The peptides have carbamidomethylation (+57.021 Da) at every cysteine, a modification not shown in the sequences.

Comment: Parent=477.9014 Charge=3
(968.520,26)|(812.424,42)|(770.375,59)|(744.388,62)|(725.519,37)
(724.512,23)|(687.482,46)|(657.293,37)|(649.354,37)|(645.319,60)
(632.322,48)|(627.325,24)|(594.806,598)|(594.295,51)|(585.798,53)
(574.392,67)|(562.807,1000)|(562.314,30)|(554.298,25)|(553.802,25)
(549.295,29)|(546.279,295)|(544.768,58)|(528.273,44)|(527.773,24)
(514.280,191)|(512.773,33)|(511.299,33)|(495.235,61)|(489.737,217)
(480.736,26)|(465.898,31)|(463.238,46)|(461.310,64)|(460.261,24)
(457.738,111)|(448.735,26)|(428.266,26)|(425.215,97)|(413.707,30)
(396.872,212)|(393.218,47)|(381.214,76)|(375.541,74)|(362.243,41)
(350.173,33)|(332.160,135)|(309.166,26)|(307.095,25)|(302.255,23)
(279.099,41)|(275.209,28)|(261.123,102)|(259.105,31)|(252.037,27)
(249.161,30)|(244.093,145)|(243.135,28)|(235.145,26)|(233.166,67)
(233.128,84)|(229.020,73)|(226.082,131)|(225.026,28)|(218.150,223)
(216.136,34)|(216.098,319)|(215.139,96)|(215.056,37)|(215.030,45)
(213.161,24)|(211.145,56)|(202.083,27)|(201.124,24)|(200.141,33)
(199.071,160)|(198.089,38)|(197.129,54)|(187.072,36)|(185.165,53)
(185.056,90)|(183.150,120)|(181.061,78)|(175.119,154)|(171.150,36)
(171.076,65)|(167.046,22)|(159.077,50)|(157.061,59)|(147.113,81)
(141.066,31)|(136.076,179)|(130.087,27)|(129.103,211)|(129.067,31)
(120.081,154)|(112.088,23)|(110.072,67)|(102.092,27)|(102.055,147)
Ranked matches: {"NEPLEEM(ox)LRER": 0.99}
Chemical formula: C58H98N18O22S; Calculated monoisotopic mass: 1430.6824 Da; Precursor mass error: -0.0 ppm; Matched intensity: 46%; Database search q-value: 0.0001; Protein: Uncharacterized protein ycf54 (ycf54, D1J778); Position in protein: 74-84; Species: Ectocarpus siliculosus
Peaks accounted for:
Imm-E: 102.06
Imm-R-NH3: 112.09
y1: 175.12
a2: 216.10
b2-H2O: 226.08
b2: 244.09
y6-CH4SO^2: 393.22
y9^3: 396.87
y6^2: 425.22
y7-CH4SO^2: 457.74
y3: 460.26
y7-H2O^2: 480.74
y7^2: 489.74
y8-CH4SO^2: 514.28
y8^2: 546.28
y9-CH4SO^2: 562.81
y9-H2O^2: 585.80
y9^2: 594.81
Probably mixed in: SSGKDGIVLLVSKK (3+), giving y1 147.11, y2 275.21, y4 461.31, y5 574.39, b7 645.32, b8 744.39

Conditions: Taxonomy: Ectocarpus siliculosus. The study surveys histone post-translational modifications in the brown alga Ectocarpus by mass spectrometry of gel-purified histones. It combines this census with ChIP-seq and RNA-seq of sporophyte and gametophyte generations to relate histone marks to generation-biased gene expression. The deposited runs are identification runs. Recorded for this sample: strain: Ec32; material: histones from isolated nuclei; extract: acid-extracted histones, SDS-PAGE gel band, protease digest. Protein digestion was performed with trypsin. Fragment spectra were generated by HCD and measured on Q Exactive HF-X.